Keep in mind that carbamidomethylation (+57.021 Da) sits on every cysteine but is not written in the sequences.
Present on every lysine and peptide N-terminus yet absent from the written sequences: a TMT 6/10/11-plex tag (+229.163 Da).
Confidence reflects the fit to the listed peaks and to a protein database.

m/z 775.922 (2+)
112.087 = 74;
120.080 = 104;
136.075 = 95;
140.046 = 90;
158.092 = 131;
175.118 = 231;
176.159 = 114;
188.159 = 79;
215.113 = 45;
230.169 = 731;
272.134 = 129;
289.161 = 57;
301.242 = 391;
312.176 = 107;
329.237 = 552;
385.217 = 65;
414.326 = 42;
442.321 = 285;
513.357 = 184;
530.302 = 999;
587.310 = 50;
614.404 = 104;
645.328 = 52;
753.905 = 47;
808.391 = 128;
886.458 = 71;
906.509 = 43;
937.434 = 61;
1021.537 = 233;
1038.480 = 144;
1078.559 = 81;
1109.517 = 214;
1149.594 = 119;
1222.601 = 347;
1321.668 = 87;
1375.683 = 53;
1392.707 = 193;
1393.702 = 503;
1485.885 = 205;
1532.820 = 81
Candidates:
  VLATEYDGALGGR | confident, 99%
Mods: only the fixed ones
Elemental formula: C65[13C]4H112N17[15N]O22
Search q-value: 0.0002
Protein: Heat shock 70 kDa protein 14 (NEMVEDRAFT_v1g79267, A7RF55)
Protein positions: 214-226
Species: Nematostella vectensis
Precursor neutral mass: 1549.829 Da
Residues whose order the peaks leave open: none
What each peak is: 530.30: y(6); 230.17: intact tag; 329.24: b(1); 301.24: a(1); 1222.60: y(12); 442.32: b(2); 1021.54: b(7); 175.12: y(1); 1109.52: y(11); 513.36: b(3); 1038.48: y(10); 158.09: y(1)-NH3; 272.13: y(3)-NH3; 808.39: y(8); 1149.59: b(9); 614.40: b(4); 136.08: imm(Y); 1078.56: b(8); 112.09: imm(R-NH3); 385.22: y(4)-NH3; 937.43: y(9); 289.16: y(3); 645.33: y(7); 215.11: y(2)-NH3; 906.51: b(6); 414.33: a(2)

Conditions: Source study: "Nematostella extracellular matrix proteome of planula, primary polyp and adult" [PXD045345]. Species of origin: Nematostella vectensis. Recorded for this sample: material: decellularized mesoglea (extracellular matrix). The enzyme used for digestion was trypsin. Tandem mass spectra were obtained on Q Exactive.